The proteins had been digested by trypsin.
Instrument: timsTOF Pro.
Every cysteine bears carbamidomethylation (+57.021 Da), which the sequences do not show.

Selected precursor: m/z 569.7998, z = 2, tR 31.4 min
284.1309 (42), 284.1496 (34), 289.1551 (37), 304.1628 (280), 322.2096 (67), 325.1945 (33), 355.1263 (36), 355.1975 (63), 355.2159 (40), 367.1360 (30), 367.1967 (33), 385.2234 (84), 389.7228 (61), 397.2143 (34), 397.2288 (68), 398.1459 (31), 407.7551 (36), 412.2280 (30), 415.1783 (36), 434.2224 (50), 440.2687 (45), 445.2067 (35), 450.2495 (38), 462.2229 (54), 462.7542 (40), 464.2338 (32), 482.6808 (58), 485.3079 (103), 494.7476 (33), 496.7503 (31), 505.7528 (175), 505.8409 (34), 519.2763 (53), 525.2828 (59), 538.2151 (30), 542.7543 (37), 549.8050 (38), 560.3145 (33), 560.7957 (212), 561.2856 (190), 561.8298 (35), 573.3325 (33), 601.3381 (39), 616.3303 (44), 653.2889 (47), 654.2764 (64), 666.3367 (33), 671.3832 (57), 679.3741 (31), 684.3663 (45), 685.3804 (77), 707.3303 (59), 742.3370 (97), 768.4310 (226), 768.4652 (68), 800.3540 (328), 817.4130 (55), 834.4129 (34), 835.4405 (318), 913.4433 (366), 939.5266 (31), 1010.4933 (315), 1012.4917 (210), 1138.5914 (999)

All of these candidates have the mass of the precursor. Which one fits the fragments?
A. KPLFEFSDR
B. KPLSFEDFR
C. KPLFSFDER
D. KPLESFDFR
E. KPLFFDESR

C, peptide KPLFSFDER. The b and y ion matches total 5 for A, 6 for B, 8 for C, 5 for D and 5 for E.

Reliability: near certain
Ions assigned: 304.1628 is y2; 322.2096 is b3-NH3; 496.7503 is y8-H2O(2+); 505.7528 is y8(2+); 560.7957 is precursor-H2O(2+); 561.2856 is precursor-NH3(2+); 573.3325 is b5; 653.2889 is y5; 800.3540 is y6; 817.4130 is b7-H2O; 835.4405 is b7; 913.4433 is y7; 1010.4933 is y8; 1138.5914 is precursor